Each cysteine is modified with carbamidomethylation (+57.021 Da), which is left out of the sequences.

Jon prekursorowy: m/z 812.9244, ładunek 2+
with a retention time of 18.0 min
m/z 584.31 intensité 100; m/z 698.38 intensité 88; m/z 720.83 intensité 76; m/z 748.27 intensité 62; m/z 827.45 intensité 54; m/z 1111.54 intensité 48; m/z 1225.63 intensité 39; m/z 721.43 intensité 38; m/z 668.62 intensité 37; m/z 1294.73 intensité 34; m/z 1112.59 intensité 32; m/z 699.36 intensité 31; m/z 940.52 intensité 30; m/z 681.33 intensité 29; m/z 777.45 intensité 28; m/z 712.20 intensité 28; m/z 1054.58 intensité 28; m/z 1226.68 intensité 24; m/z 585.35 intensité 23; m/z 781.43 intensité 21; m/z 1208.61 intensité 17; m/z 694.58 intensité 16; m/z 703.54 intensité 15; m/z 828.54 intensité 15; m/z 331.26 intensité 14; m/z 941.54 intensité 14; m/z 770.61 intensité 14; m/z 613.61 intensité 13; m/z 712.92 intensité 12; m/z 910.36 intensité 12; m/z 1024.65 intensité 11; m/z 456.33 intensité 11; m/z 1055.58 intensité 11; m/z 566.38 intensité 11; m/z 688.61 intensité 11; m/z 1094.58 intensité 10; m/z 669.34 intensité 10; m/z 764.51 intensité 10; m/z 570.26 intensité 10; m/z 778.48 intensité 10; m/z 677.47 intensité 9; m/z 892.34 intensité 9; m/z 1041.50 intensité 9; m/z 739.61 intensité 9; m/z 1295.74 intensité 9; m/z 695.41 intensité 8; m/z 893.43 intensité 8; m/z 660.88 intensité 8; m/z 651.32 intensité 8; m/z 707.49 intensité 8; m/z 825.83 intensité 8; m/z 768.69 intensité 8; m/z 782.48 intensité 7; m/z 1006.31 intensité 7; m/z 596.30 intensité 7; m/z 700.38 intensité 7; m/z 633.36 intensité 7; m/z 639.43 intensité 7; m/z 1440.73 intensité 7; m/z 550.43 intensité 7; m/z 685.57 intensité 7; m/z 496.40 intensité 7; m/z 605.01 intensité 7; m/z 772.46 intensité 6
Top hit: ALSQNGNIENPRPSK
Conf.: confident
Chemical formula: C67H113N23O24; Theoretical neutral mass: 1623.8329 Da; Precursor error: +0.8 ppm; Explained intensity: 66%; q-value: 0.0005; Source protein: Allene oxide cyclase 2, chloroplastic (AOC2, Q9LS02); Position in protein: 66-80; Taxon: Arabidopsis thaliana; Precursor neutral mass: 1623.834 Da
Peak labels:
331.26 y3
496.40 b5-H2O
566.38 y5-H2O
584.31 y5
585.35 y5 isotope
613.61 y11 2+
677.47 y12 2+
681.33 y6-NH3
698.38 y6
699.36 y6 isotope
720.83 y13 2+
777.45 y14 2+
781.43 b8-NH3
782.48 b8-NH3 isotope
827.45 y7
828.54 y7 isotope
910.36 b9-NH3
940.52 y8
941.54 y8 isotope
1041.50 b10
1054.58 y9
1055.58 y9 isotope
1094.58 y10-NH3
1111.54 y10
1112.59 y10 isotope
1208.61 y11-NH3
1225.63 y11
1226.68 y11 isotope
1294.73 b12
1295.74 b12 isotope
1440.73 y13

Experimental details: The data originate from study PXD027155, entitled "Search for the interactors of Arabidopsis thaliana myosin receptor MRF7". The sample originates from Arabidopsis thaliana. Proteolysis: trypsin. The instrument in this experiment was LTQ Orbitrap Velos; ions were fragmented by CID. Fragment tolerance: 0.5 m/z.